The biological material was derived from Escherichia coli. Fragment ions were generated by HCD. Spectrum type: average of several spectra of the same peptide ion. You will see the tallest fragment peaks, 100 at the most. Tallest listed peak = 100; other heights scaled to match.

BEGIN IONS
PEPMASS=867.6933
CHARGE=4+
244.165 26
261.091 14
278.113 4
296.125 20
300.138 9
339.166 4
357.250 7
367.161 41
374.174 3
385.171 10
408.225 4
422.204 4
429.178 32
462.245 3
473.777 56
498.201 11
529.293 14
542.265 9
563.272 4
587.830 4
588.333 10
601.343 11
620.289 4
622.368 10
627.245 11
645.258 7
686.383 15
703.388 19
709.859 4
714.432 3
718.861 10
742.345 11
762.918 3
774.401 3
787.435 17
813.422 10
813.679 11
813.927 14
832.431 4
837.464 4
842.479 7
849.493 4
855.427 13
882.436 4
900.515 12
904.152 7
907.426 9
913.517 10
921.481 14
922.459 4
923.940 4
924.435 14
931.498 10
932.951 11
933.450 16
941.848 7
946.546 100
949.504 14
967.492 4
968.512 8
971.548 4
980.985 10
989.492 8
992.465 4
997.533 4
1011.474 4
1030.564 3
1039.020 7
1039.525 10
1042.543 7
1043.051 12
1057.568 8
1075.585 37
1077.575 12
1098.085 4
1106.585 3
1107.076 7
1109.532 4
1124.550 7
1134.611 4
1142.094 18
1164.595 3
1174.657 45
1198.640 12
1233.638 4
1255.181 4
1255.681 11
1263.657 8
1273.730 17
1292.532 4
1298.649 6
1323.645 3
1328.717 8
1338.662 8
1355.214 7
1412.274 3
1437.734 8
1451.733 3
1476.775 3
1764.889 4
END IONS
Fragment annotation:
* 946.55 = y8
* 473.78 = y8++
* 1174.66 = y10
* 367.16 = b4-H2O
* 1075.59 = y9
* 429.18 = int(PAME)
* 244.17 = y2
* 296.13 = b3-H2O
* 703.39 = int(PNIHQL)
* 1273.73 = y11
* 261.09 = int(ME)
* 529.29 = y9-H2O++
* 949.50 = y17++
* 813.93 = y29++++ isotope
* 1043.05 = y18++ isotope
* 813.68 = y29++++
* 627.25 = b6-H2O
* 1255.68 = y22++
* 498.20 = b5-H2O
* 622.37 = y5
* 385.17 = b4
* 542.27 = int(PAMEI)
* 300.14 = int(PAM)
* 1057.57 = y9-H2O
* 1107.08 = y19++
* 645.26 = b6
* 904.15 = y24+++
* 1042.54 = y18++
* 941.85 = y25+++
* 357.25 = y3
* 837.46 = y15++
* 587.83 = y10++
* 849.49 = y7
* 1098.09 = y19-H2O++
* 1476.78 = y26++
* 374.17 = int(MEI)
* 462.25 = int(PNIH)
* 1412.27 = y25++
Putative peptide: ESPAMEIAELIAQ[Deamidated]WHSGETLVVEPNIHQLPK (99%)
PTMs: deamidation on Q13
Elemental formula: C155H243N39O49S
Theoretical neutral mass: 3466.7443 Da
Share of listed intensity explained: 58%
Cleavages seen: 18 of 30
Species: Escherichia coli